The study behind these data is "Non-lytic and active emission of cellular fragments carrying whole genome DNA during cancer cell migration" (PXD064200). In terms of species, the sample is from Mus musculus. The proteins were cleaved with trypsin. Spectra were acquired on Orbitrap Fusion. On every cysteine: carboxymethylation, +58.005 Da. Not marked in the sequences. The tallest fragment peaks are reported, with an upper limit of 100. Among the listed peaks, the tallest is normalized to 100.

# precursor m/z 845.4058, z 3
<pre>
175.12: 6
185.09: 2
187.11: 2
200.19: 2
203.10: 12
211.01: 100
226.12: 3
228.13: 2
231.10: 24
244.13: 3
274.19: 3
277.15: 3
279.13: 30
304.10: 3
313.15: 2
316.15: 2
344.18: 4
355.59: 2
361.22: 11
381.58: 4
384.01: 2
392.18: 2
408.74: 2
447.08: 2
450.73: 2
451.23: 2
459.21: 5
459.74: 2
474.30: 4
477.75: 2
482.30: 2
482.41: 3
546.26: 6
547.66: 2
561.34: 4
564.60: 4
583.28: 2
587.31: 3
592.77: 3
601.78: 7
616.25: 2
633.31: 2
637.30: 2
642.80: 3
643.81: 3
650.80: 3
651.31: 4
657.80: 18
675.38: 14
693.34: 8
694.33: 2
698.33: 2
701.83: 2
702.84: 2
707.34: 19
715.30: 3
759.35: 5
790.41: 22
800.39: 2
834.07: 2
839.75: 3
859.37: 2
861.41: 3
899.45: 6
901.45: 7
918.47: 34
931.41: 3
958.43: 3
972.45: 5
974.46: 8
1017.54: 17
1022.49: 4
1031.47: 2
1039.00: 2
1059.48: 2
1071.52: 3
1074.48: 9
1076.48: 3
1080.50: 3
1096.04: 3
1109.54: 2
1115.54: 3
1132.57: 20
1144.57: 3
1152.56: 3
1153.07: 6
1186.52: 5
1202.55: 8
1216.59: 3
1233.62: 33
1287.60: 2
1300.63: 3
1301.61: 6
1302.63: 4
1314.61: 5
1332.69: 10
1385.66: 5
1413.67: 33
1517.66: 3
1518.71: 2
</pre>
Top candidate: TEIDKPS[Formyl]QM[Oxidation]QVTDVQDNSISVR, probability 0.65 or TEIDKP[Oxidation]S[Formyl]QMQVTDVQDNSISVR, probability 0.20 or something unlisted, probability 0.15
Organism: Mus musculus
Interpreted peaks (first sequence): {"y8": 918.47, "y11": 1233.62, "b2": 231.10, "y7": 790.41, "y10": 1132.57, "y9": 1017.54, "y6": 675.38, "a2": 203.10, "y3": 361.22, "y12": 1332.69, "b9": 1074.48, "b10": 1202.55, "y17++": 974.46, "b10++": 601.78, "y8-NH3": 901.45, "y20++ M+1": 1153.07, "b11": 1301.61, "y1": 175.12, "b4": 459.21, "b13++": 759.35, "b3": 344.18, "y5": 561.34, "b11++": 651.31, "y4": 474.30, "b11-NH3++": 642.80, "y20++": 1152.56, "b5": 587.31, "y10-NH3": 1115.54, "precursor-NH3+++": 839.75, "internal-DK": 244.13, "y11-NH3": 1216.59, "b10-H2O++": 592.77, "y2": 274.19, "y19++": 1096.04, "b12++": 701.83, "internal-VTD": 316.15, "y8++": 459.74, "y8-NH3++": 451.23, "internal-QV": 228.13, "internal-SV": 187.11, "y8-H2O++": 450.73}